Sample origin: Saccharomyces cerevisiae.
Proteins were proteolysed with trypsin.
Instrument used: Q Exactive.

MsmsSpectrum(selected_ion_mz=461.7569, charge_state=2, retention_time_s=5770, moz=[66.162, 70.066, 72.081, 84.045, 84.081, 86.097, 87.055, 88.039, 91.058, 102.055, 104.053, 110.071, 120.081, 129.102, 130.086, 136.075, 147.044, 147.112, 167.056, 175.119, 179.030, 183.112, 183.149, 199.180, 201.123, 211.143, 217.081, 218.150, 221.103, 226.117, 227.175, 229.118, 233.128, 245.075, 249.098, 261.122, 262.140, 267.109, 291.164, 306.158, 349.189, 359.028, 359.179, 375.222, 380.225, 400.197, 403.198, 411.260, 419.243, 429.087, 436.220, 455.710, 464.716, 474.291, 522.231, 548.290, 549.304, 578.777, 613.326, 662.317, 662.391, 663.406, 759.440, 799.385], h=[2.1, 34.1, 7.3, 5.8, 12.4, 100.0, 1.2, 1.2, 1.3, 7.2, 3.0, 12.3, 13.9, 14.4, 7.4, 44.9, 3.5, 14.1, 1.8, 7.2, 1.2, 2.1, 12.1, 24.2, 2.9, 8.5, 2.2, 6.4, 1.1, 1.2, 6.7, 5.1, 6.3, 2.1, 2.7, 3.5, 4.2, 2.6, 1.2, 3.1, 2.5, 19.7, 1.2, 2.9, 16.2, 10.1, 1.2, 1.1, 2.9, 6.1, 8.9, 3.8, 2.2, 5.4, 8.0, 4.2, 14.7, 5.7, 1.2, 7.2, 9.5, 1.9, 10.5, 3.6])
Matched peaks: y(1) +K = 147.112, y(2) +A = 218.150, y(3) +M = 349.189, y(4) +S = 436.220, y(5) +L = 549.304, y(6) +L = 662.391, y(7) +P = 759.440, y(7)^2 = 380.225, b(2) +YP = 261.122, y(1)-18 = 129.102, y(1)-17 = 130.086, y(2)-17 = 201.123, a(2) = 233.128, internal PL-28 = 183.149, internal LL-28 = 199.180, internal PL = 211.143, internal LL = 227.175, internal LSMA = 403.198, internal PLLS = 411.260, immonium P = 70.066, immonium K-17 = 84.081, immonium L/I = 86.097, immonium M = 104.053, immonium Y = 136.075
First choice: YPLLSMAK [99%]
Modifications: none
Calculated mass: 921.4994 Da
Error: -0.1 ppm
Backbone bonds with an ion: 7 of 7
Protein's organism: Saccharomyces cerevisiae
Measured neutral mass: 921.499 Da
Order not shown by the fragments: none